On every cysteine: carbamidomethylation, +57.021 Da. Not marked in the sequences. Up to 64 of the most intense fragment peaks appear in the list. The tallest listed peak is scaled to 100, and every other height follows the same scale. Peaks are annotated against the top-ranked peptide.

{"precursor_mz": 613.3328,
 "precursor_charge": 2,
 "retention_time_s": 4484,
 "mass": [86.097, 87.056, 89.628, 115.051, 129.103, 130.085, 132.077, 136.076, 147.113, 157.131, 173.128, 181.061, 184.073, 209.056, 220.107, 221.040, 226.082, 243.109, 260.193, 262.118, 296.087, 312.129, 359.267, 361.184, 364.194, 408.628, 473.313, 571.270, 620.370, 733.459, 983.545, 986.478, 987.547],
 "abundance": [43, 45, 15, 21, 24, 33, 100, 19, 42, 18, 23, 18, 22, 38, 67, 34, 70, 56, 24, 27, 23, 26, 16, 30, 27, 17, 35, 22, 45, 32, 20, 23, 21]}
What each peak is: 86.097 -> L/I immonium; 87.056 -> a1; 129.103 -> y1-18; 130.085 -> y1-17; 136.076 -> Y immonium; 147.113 -> y1; 226.082 -> b2-17; 243.109 -> b2; 260.193 -> y2; 262.118 -> int FN; 312.129 -> b3-18; 359.267 -> y3; 361.184 -> int FNV; 473.313 -> y4; 620.370 -> y5; 733.459 -> y6; 983.545 -> y8
Call: NQSYLFNVLK [firm, 99%]
Modified residues: none
Monoisotopic mass: 1224.6503 Da
Explained intensity: 55%
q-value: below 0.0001
Protein: Capsular polysaccharide biosynthesis protein Cps4H (cps4H, A0A0H2UNF4)
Species: Streptococcus pneumoniae
Precursor neutral mass: 1224.651 Da

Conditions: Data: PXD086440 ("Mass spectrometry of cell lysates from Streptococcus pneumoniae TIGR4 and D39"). Species listed for the study: Streptococcus pneumoniae TIGR4 and Streptococcus pneumoniae D39. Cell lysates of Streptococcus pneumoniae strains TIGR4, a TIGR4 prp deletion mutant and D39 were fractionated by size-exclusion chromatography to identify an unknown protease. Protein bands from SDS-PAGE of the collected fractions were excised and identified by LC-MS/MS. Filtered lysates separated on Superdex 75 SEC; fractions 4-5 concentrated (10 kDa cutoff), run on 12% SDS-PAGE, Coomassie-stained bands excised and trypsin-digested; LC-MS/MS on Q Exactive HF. Sample details: strain: TIGR4; genotype: wild type; material: cell lysate; extract: size-exclusion fractions 4-5, >10 kDa, SDS-PAGE band. The sample was digested using trypsin. The instrument in this experiment was Q Exactive HF.